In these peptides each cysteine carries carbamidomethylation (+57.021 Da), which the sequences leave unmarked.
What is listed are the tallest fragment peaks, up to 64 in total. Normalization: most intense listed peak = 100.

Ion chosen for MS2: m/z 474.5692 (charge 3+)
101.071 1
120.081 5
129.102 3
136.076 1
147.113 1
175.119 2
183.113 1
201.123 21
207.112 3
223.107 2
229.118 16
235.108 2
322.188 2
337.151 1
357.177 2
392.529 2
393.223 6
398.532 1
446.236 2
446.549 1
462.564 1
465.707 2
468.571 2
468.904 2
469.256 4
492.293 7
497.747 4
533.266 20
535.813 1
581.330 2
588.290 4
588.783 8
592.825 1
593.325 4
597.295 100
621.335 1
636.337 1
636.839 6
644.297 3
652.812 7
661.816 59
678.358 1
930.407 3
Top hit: VEQARCGEVAFR 0.99
Formula: C59H96N20O19S | Calculated mass: 1420.6881 Da | Precursor error: -1.7 ppm | Cleavages seen: 10 of 11 | Residues the ladder does not order: R5-C6
Peak identities:
101.07  Q immonium
120.08  F immonium
175.12  y1+
201.12  a2+
229.12  b2+
322.19  y2+
357.18  b3+
393.22  y3+
398.53  y10+++
465.71  b8++
468.57  precursor-H2O+++
468.90  precursor-H2O+++ isotope
492.29  y4+
497.75  y8++
533.27  y9++
588.29  y10-H2O++
588.78  y10-NH3++
597.30  y10++
621.34  y5+
652.81  y11-H2O++
661.82  y11++
678.36  y6+
930.41  b8+

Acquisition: Recorded for this sample: run type: standard. MS/MS fragmentation: HCD. The peptides are synthetic standards.